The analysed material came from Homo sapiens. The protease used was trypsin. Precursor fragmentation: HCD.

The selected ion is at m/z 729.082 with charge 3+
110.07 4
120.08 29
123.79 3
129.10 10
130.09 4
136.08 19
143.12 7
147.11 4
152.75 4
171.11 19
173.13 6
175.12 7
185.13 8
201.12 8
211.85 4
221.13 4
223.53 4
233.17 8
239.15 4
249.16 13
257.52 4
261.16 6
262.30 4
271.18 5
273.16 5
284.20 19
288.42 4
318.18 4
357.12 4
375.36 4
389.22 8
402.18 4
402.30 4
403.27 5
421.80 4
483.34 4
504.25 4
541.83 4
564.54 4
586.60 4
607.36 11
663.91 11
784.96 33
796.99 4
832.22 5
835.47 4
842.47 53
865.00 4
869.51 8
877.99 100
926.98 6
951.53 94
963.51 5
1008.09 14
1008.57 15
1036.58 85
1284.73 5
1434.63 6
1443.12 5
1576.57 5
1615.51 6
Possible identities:
1. IGLFADIELSRNEALAALLR: fairly high
Modifications: none | Molecular formula: C98H165N27O29 | Protein match: Plastin-3 (PLS3, P13797) | Position in protein: 237-256 | Organism: Homo sapiens | Residues the ladder does not order: I7-L9, S10-L19
Fragment ions: 175.12 -> y1; 607.36 -> y11++; 784.96 -> y14++; 842.47 -> y15++; 877.99 -> y16++; 951.53 -> y17++; 1036.58 -> y19++; 171.11 -> b2; 284.20 -> b3; 271.18 -> y2-NH3; 143.12 -> a2; 173.13 -> internal LS-CO; 185.13 -> internal AL; 201.12 -> internal LS; 233.17 -> internal LF-CO; 261.16 -> internal LF; 389.22 -> internal GLFA; 120.08 -> imm F